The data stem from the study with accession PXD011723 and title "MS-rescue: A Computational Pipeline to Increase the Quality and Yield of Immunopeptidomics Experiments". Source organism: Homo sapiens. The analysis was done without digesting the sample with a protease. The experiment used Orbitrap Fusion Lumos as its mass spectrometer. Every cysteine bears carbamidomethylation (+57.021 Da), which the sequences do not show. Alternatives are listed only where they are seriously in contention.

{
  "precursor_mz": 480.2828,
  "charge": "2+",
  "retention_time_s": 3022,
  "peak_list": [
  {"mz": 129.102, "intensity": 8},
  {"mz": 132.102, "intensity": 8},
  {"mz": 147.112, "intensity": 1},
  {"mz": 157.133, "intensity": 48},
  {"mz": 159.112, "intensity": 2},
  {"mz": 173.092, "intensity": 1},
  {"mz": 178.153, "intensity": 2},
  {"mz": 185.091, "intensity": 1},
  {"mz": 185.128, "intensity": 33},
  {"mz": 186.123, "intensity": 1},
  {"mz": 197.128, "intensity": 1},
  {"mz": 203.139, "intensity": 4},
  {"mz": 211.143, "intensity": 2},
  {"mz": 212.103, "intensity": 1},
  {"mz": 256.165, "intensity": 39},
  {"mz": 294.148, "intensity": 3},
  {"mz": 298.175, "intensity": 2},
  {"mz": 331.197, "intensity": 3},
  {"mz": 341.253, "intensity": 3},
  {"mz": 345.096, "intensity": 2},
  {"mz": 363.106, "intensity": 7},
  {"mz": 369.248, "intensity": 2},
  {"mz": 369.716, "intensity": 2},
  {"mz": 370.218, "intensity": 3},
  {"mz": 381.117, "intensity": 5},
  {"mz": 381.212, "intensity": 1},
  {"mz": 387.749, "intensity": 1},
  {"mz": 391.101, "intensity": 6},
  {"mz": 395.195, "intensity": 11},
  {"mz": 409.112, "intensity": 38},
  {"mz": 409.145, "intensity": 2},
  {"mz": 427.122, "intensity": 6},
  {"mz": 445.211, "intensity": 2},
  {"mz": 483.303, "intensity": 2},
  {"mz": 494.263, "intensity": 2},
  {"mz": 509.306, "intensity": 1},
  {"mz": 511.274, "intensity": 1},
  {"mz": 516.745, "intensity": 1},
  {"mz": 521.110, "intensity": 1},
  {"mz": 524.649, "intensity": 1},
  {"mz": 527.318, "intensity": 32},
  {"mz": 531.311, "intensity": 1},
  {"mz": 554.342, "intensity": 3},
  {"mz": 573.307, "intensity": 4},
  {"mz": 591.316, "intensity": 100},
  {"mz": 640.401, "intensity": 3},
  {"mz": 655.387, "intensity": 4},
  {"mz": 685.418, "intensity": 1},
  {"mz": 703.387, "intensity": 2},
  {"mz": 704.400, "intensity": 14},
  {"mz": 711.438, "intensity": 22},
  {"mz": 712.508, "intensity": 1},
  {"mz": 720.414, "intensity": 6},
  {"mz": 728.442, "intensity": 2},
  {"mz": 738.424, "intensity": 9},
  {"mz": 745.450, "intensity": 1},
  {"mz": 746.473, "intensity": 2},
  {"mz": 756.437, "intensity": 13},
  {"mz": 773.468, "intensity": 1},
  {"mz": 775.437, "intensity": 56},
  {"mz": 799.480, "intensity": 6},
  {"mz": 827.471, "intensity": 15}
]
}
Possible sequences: {"AIALPVTM[+15.9949]K": "secure"}
Modified residues: oxidation on M8; Calculated mass: 958.5521 Da; Error: -1.1 ppm; Intensity explained: 70%; Protein match: ETS-related transcription factor Elf-2 (ELF2, Q15723); Organism: Homo sapiens; Measured neutral mass: 958.551 Da; Order not fixed by the main ion series: A1-I2
Assignments:
* 147.112 = y1
* 294.148 = y2
* 395.195 = y3
* 494.263 = y4
* 591.316 = y5
* 704.400 = y6
* 775.437 = y7
* 185.128 = b2
* 256.165 = b3
* 369.248 = b4
* 129.102 = y1-H2O
* 331.197 = y3-CH4SO
* 527.318 = y5-CH4SO
* 573.307 = y5-H2O
* 640.401 = y6-CH4SO
* 711.438 = y7-CH4SO
* 157.133 = a2
* 341.253 = a4
* 197.128 = int PV
* 211.143 = int LP
* 298.175 = int PVT
* 445.211 = int PVTM[+15.9949]
Probably mixed in: NVRIATTAL (2+), giving y1 132.102, y2 203.139, b3 370.218, b4 483.303, b5 554.342, b6 655.387, y7 745.450, b7 756.437, b8 827.471